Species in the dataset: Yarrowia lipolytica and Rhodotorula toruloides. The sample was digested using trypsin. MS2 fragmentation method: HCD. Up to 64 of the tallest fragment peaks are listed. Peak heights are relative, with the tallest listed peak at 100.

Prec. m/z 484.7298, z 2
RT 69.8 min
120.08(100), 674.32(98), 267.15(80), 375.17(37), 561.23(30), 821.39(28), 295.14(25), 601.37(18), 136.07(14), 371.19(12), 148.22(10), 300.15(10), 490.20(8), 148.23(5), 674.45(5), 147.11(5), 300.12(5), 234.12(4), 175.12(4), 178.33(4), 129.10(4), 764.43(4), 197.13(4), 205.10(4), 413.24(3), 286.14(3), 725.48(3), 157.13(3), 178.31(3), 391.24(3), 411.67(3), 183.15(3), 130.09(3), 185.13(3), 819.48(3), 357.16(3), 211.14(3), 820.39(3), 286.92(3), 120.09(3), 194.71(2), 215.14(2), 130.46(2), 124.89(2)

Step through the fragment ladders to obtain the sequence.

The precursor's neutral mass is 967.445 Da, given m/z 484.7298 and charge 2+.

y series, read from the C-terminus, starting from water plus a proton (19.018):
y1 147.11: +128.09 = K
y2 375.17: +228.06 = C(+125.05)
y3 490.20: +115.03 = D
y4 561.23: +71.03 = A
y5 674.32: +113.09 = L/I
MH+ - last y ion: 294.13 = tentatively F + F

Sequence with mass gaps: {294.13}LADC[Nethylmaleimide]K. Each L may be isoleucine.

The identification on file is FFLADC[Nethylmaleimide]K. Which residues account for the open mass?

FF weighs 294.137, for the gap of 294.13.
Peptide mass: 967.447 Da (calculated).

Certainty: 99%
Peak annotations: 120.08: imm. F | 129.10: y1-H2O | 130.09: y1-NH3 | 147.11: y1 | 157.13: internal LA-CO | 185.13: internal LA | 267.15: a2 | 295.14: b2 | 300.15: internal LAD | 357.16: y2-H2O | 375.17: y2 | 490.20: y3 | 561.23: y4 | 674.32: y5